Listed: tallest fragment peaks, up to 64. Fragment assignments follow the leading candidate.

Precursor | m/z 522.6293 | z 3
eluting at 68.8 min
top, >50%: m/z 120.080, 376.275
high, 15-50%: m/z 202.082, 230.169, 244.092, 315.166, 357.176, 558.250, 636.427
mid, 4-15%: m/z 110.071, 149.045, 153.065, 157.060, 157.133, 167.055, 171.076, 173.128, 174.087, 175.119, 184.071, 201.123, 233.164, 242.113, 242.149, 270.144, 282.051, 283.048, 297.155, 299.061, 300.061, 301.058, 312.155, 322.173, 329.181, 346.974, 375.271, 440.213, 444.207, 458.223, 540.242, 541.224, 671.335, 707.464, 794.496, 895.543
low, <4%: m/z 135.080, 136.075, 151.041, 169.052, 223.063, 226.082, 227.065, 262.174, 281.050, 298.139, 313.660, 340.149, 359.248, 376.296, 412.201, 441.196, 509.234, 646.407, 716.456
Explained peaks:
mz,ion
376.28,y1 +K(+229.16)
262.17,y2²⁺ +F
636.43,y3 +L
707.46,y4 +A
794.50,y5 +S
895.54,y6 +T
202.08,b2 +NS
315.17,b3 +I
558.25,b5 +QD
671.34,b6 +I
359.25,y1-NH3
184.07,b2-H2O
297.16,b3-H2O
298.14,b3-NH3
540.24,b5-H2O
541.22,b5-NH3
174.09,a2
173.13,internal SI-CO
201.12,internal SI
242.15,internal IQ
244.09,internal QD
329.18,internal SIQ
357.18,internal IQD
444.21,internal SIQD
458.22,internal QDIT
120.08,immonium F
230.17,tag ion
Candidate sequences:
1. NSIQDITSALFK(+229.16) (99%)
Formula: C67[13C]4H117N16[15N]O22
Theoretical neutral mass: 1564.8664 Da
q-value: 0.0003
Precursor neutral mass: 1564.866 Da

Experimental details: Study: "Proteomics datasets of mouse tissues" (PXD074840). Material from Mus musculus was analysed. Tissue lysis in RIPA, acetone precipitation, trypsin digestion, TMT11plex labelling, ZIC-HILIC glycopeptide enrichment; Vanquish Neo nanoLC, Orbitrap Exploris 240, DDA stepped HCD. The sample: strain: C57BL/6N; sex: male and female mixed in TMT set. The peptides come from proteins digested with trypsin. MS instrument: Orbitrap Exploris 240 | fragmentation: HCD.